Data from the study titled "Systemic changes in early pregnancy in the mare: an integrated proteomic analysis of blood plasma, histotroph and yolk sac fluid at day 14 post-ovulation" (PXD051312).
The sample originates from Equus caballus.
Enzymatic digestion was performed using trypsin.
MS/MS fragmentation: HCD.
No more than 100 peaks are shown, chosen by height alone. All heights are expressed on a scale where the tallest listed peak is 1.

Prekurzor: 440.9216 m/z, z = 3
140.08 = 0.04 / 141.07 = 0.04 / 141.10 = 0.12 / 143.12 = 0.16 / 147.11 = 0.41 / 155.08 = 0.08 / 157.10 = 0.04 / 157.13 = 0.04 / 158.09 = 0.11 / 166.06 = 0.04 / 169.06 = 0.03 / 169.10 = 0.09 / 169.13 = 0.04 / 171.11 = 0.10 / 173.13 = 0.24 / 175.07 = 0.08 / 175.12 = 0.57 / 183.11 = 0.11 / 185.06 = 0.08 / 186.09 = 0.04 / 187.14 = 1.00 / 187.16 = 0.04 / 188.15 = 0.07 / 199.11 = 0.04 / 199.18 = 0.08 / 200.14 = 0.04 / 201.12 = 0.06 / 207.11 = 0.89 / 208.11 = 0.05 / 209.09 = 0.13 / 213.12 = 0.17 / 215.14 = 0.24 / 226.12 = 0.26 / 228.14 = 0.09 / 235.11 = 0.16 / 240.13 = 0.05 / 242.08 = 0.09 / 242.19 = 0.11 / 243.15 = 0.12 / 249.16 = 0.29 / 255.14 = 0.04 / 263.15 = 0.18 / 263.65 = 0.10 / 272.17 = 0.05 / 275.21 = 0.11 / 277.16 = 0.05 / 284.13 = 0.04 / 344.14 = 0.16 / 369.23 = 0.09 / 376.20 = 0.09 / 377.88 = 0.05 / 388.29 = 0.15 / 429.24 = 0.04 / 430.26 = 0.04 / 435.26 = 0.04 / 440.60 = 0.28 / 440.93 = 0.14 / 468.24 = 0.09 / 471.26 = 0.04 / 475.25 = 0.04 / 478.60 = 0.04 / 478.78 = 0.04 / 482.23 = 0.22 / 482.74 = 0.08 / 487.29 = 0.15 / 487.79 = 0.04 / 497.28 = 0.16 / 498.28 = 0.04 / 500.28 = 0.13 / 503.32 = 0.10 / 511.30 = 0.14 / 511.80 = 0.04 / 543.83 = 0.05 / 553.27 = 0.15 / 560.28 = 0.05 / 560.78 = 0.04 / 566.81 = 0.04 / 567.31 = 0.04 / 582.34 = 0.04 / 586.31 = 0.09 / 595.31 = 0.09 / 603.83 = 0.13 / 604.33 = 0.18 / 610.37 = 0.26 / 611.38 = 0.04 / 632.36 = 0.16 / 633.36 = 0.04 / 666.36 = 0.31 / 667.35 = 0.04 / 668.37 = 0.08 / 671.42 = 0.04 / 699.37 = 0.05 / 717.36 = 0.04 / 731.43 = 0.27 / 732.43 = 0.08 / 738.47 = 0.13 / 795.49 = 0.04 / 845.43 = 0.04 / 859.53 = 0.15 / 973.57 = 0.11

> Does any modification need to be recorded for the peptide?
The answer is no.

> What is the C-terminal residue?
K, lysine.

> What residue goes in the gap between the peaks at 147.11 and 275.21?
The difference is 128.10, which corresponds to lysine (K), residue mass 128.09.

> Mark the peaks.
147.11 → y1
275.21 → y2
388.29 → y3
503.32 → y4
632.36 → y5
731.43 → y6
859.53 → y7
430.26 → y7^2
973.57 → y8
487.29 → y8^2
543.83 → y9^2
235.11 → b2
478.78 → y8-NH3^2
207.11 → a2
344.14 → int VED
471.26 → int NKVE
208.11 → a2 iso1
487.79 → y8^2 iso1
732.43 → y6 iso1

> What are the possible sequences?
AYINKVEDLKK (99%)

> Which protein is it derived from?
Acyl-CoA-binding protein (DBI, A0A5F5PJZ0), residues 134 to 144.

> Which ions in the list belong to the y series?
y1, y2, y3, y4, y5, y6, y7, y8 and y9.

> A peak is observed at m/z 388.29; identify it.
The peak at m/z 388.29 is assigned to y3, which represents the last 3 residues (LKK), charge 1+.

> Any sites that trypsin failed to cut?
Number missed: 2, directly after K5 and K10.